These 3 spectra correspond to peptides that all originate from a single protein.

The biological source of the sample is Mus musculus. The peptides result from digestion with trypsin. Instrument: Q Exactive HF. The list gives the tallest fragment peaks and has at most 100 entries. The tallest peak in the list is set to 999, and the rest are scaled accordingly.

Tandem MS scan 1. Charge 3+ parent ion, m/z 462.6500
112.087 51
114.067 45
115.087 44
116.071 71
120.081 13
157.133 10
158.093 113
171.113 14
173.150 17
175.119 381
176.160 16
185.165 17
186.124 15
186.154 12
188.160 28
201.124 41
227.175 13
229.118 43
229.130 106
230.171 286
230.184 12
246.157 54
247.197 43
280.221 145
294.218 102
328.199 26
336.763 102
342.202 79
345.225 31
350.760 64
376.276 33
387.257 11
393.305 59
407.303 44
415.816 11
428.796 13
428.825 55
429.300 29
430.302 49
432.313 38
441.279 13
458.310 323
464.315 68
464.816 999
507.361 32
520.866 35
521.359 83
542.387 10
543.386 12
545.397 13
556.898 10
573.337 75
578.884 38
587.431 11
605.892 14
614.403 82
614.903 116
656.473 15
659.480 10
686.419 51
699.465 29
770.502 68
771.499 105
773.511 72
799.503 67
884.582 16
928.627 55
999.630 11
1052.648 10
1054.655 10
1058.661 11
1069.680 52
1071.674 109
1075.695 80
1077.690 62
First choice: [TMT6plex]-K[TMT6plex]LLDIVAR, very high, 99%
Assignments:
mz,ion
112.087,imm R-NH3
158.093,y1-NH3
171.113,internal-VA
175.119,y1
201.124,internal-LD-CO
227.175,internal-LL
229.118,internal-LD
229.130,y2-NH3
230.171,intact tag
246.157,y2
294.218,b1^2
328.199,y3-NH3
342.202,internal-LLD
345.225,y3
350.760,b2^2
407.303,b3^2
441.279,y4-NH3
458.310,y4
464.816,b4^2
521.359,b5^2
573.337,y5
587.431,b1
686.419,y6
799.503,y7
928.627,b4

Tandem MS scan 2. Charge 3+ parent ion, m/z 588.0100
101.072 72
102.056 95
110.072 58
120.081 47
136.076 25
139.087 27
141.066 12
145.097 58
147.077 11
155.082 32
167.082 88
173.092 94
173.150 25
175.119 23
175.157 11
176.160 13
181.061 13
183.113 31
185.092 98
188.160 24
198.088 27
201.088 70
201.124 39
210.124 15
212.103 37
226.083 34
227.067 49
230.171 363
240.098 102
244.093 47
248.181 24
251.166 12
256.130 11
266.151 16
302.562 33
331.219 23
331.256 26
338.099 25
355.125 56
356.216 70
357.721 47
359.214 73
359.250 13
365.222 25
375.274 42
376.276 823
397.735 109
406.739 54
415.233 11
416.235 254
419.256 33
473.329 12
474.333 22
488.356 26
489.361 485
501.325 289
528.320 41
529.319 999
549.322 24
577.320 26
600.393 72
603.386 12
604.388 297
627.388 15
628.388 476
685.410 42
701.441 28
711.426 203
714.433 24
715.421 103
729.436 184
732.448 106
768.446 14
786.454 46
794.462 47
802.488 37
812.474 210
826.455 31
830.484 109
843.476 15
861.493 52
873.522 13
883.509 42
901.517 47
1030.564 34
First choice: [TMT6plex]-EGIVTTAEQDIK[TMT6plex], very high, 99%
Assignments:
mz,ion
101.072,imm Q
102.056,imm E
145.097,internal-TA-CO
155.082,internal-TA-H2O
173.092,internal-TA
183.113,internal-VT-H2O
201.088,internal-AE
201.124,internal-VT
230.171,intact tag
244.093,internal-QD
331.219,a1
357.721,y4-H2O^2
359.214,b1
359.250,y1-NH3
376.276,y1
416.235,b2
489.361,y2
501.325,a3
529.319,b3
600.393,a4
604.388,y3
628.388,b4
701.441,a5
711.426,b5-H2O
714.433,y4-H2O
715.421,y4-NH3
729.436,b5
732.448,y4
802.488,a6
812.474,b6-H2O
830.484,b6
843.476,y5-H2O
861.493,y5
873.522,a7
883.509,b7-H2O
901.517,b7
1030.564,b8

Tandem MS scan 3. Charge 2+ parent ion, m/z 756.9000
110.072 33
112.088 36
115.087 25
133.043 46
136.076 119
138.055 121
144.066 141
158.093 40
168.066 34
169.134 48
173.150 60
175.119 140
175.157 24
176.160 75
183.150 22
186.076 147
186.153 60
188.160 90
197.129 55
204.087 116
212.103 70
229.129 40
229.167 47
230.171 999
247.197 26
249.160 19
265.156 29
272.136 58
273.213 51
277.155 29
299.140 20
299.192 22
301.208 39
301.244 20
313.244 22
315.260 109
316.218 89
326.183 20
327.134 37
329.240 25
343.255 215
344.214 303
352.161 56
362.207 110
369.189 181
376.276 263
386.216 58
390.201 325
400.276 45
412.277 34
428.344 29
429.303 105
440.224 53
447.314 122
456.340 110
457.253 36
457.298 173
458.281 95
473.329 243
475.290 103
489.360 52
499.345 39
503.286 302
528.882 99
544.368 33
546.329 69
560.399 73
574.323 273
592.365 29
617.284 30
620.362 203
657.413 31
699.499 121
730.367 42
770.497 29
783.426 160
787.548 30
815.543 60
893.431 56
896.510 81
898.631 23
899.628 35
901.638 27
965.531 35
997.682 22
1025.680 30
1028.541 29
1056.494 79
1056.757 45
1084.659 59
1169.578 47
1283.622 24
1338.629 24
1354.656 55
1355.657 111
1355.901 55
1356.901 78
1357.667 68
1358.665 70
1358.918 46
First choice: [TMT6plex]-NIYYLC[Carbamidomethyl]APNR, very high, 99%
Assignments:
mz,ion
112.088,imm R-NH3
133.043,imm C(cam)
136.076,imm Y
158.093,y1-NH3
175.119,y1
230.171,intact tag
272.136,y2-NH3
316.218,a1
344.214,b1
369.189,y3-NH3
386.216,y3
429.303,a2
440.224,y4-NH3
457.253,y4
457.298,b2
592.365,a3
617.284,y5
620.362,b3
730.367,y6
783.426,b4
893.431,y7
896.510,b5
1056.494,y8
1169.578,y9
Probably co-isolated: [TMT6plex]-IDK[TMT6plex]PILK[TMT6plex]/2 at m/z 757.52, with y1 376.276, b2 458.281, y2 489.360, y4 699.499, b3 815.543, b5 1025.680, y5 1056.757

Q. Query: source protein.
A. Heat shock protein 75 kDa, mitochondrial (Trap1, Q9CQN1).

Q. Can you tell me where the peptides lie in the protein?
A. KLLDIVAR (98-105), EGIVTTAEQDIK (452-463), NIYYLCAPNR (498-507).

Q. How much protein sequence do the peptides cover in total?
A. 30/706 residues (4%).